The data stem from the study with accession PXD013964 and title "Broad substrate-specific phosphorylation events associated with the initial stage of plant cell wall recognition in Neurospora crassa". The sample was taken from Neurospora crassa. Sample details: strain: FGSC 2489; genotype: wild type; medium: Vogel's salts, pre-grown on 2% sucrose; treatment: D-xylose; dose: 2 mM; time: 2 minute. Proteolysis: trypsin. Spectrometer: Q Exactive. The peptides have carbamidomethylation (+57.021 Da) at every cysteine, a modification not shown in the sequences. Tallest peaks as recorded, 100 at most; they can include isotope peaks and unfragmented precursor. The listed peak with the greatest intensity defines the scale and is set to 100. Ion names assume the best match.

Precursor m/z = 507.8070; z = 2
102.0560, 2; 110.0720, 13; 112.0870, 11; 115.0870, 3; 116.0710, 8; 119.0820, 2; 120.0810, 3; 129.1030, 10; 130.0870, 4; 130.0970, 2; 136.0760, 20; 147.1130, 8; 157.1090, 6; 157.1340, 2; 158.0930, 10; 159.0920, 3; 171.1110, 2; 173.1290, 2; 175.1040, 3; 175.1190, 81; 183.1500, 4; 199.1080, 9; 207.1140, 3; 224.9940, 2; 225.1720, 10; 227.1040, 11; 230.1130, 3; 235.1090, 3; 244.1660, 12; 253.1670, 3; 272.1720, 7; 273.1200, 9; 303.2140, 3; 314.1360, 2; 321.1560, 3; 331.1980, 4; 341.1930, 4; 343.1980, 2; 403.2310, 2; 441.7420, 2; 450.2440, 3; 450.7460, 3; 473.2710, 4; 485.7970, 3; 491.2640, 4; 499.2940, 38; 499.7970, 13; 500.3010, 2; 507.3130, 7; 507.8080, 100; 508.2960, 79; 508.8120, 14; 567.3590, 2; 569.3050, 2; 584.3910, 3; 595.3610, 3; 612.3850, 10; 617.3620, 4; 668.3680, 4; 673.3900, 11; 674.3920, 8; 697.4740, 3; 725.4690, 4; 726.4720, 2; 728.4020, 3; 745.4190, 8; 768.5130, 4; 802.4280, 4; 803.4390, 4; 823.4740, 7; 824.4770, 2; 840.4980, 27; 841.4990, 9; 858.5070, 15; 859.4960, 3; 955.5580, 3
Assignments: imm(R-NH3) = 112.0870 | y1-H2O = 157.1090 | y1-NH3 = 158.0930 | y1 = 175.1190 | internal QT = 230.1130 | b2-NH3 = 253.1670 | y2-NH3 = 273.1200 | internal LQT = 343.1980 | y3 = 403.2310 | b4 = 499.2940 | b4 isotope = 500.3010 | p^2 = 507.8080 | a5 = 584.3910 | b5-NH3 = 595.3610 | b5 = 612.3850 | y5 = 617.3620 | a6 = 697.4740 | b6 = 725.4690 | b6 isotope = 726.4720 | y6-NH3 = 728.4020 | y6 = 745.4190 | b7-NH3 = 823.4740 | b7-NH3 isotope = 824.4770 | b7 = 840.4980 | b7 isotope = 841.4990 | y7 = 858.5070
Assignment: RLQTIIDR
Match confidence: very high
Runners-up: none
Modifications: none | Elemental formula: C43H79N15O13 | Calculated monoisotopic mass: 1013.5982 Da | Backbone bonds with an ion: 7 of 7 | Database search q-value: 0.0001 | Protein's organism: Neurospora crassa | Measured neutral mass: 1013.599 Da